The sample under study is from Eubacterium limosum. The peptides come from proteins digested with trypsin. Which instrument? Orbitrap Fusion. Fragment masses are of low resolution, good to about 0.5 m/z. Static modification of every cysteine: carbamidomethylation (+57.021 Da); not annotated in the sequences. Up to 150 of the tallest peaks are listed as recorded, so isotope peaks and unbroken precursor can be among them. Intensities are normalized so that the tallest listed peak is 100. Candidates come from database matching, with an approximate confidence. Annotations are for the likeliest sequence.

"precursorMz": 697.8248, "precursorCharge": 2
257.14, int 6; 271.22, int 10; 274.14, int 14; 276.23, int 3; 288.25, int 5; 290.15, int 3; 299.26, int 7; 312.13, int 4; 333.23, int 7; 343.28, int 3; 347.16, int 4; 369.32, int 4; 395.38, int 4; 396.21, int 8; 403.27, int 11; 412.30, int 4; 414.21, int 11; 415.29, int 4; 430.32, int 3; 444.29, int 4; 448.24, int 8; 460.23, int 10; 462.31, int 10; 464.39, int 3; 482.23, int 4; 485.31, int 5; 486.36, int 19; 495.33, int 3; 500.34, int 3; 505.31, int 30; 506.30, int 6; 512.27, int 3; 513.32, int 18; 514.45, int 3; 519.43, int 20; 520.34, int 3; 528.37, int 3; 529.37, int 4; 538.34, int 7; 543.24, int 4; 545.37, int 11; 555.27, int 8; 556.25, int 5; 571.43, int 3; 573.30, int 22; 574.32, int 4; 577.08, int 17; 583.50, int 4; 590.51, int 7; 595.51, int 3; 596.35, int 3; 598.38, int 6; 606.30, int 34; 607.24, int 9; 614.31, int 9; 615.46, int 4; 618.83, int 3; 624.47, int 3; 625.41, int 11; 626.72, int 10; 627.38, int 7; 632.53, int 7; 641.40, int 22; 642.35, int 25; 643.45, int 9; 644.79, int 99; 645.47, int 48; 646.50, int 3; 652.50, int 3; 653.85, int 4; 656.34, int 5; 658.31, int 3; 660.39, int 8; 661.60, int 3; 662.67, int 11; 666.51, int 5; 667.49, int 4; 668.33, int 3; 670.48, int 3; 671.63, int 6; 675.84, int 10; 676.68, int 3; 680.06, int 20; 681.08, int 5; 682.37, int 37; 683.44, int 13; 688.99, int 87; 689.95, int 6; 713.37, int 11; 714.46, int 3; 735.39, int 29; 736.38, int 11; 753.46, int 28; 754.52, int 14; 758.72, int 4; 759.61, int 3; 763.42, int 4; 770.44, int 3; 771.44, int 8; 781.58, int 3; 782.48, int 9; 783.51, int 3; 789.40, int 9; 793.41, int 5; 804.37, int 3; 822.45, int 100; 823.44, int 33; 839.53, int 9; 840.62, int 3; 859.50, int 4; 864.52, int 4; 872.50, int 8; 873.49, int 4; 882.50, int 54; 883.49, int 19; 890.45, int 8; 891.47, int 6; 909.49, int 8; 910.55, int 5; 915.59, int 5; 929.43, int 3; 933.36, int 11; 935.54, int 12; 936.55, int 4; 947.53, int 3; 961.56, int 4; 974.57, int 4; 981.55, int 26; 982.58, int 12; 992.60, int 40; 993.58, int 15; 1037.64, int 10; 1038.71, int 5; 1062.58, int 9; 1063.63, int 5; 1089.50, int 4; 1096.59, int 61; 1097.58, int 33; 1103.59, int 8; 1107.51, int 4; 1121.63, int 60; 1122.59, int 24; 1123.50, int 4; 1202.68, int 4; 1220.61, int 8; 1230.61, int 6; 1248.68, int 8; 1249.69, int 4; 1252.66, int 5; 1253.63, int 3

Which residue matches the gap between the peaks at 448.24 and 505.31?
The gap equals 57.07 and corresponds to glycine (G), which has a residue mass of 57.02.

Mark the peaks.
288.25 -> y2+ +LR; 448.24 -> y3+ +C; 505.31 -> y4+ +G; 606.30 -> y5+ +T; 735.39 -> y6+ +E; 822.45 -> y7+ +S; 935.54 -> y8+ +L; 992.60 -> y9+ +G; 1121.63 -> y10+ +E; 641.40 -> y11++ +C; 274.14 -> b2+ +LC; 403.27 -> b3+ +E; 460.23 -> b4+ +G; 573.30 -> b5+ +L; 660.39 -> b6+ +S; 789.40 -> b7+ +E; 890.45 -> b8+ +T; 947.53 -> b9+ +G; 1107.51 -> b10+ +C; 1220.61 -> b11+ +L; 271.22 -> y2-NH3+; 430.32 -> y3-H2O+; 804.37 -> y7-H2O+; 974.57 -> y9-H2O+; 1103.59 -> y10-H2O+; 555.27 -> b5-H2O+; 642.35 -> b6-H2O+; 771.44 -> b7-H2O+; 872.50 -> b8-H2O+; 929.43 -> b9-H2O+; 1089.50 -> b10-H2O+; 545.37 -> a5+; 688.99 -> p-H2O++; 506.30 -> y4+ isotope; 574.32 -> b5+ isotope; 607.24 -> y5+ isotope; 643.45 -> b6-H2O+ isotope; 736.38 -> y6+ isotope; 823.44 -> y7+ isotope; 873.49 -> b8-H2O+ isotope; 936.55 -> y8+ isotope; 993.58 -> y9+ isotope; 1122.59 -> y10+ isotope

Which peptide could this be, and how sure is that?
LCEGLSETGCLR
Estimated confidence: 0.99